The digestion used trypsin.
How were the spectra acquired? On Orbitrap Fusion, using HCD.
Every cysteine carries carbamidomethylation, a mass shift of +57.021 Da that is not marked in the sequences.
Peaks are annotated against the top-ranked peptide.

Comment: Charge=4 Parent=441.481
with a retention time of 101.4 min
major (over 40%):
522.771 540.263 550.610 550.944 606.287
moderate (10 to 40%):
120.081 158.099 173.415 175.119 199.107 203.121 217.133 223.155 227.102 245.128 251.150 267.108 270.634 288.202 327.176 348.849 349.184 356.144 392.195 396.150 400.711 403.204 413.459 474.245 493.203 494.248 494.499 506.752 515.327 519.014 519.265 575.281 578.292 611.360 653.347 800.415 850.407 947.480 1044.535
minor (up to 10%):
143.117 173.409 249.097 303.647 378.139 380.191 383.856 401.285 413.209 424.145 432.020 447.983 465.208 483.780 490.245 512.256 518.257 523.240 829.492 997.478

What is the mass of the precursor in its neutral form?
1761.895 Da, i.e. (m/z − 1.00728) × 4.

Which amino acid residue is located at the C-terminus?
Arginine [R].

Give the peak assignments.
| m/z | ion |
|---|---|
| 550.944 | y13+++ isotope |
| 522.771 | y8++ |
| 550.610 | y13+++ |
| 540.263 | y4 |
| 606.287 | b5 |
| 653.347 | y5 |
| 217.133 | int(PF-CO) |
| 800.415 | y6 |
| 493.203 | int(PEEH) |
| 120.081 | imm F |
| 403.204 | y3 |
| 1044.535 | y8 |
| 245.128 | int(PF) |
| 578.292 | a5 |
| 270.634 | y4++ |
| 251.150 | int(HI) |
| 175.119 | y1 |
| 392.195 | y6-NH3++ |
| 400.711 | y6++ |
| 348.849 | y8+++ |
| 267.108 | int(EH) |
| 227.102 | int(PE) |
| 474.245 | y7++ |
| 396.150 | int(EEH) |
| 947.480 | y7 |
| 223.155 | int(HI-CO) |
| 356.144 | int(PEE) |
| 199.107 | int(PE-CO) |
| 327.176 | y5++ |
| 249.097 | int(EH-H2O) |
| 303.647 | b5++ |
| 380.191 | int(EHI) |
| 378.139 | int(EEH-H2O) |
| 518.257 | y12+++ |
| 413.209 | y13++++ |
| 523.240 | y4-NH3 |

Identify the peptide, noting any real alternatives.
LPEEHIPFFLHNNR (prob. 99%)